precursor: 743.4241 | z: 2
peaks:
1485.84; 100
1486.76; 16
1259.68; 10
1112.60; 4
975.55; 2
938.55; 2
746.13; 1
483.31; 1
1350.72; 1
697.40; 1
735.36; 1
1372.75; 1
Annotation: 1485.84: precursor, 1259.68: y11, 1112.60: b9, 975.55: y9, 938.55: b7, 697.40: b5, 1372.75: y12
Ranking:
1. LIFHK(cm)IQSSLGGK (0.40)
Measured neutral mass: 1484.834 Da

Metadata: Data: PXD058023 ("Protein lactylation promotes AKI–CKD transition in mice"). This one is from Mus musculus. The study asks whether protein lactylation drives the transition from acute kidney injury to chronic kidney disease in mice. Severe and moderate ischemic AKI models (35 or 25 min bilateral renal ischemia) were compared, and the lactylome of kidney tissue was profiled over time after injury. Sample conditions: material: kidney. Digestion enzyme: trypsin. The spectra were recorded on timsTOF Pro. Fragment m/z values are singly charged equivalents where a charge could be assigned, and as recorded otherwise.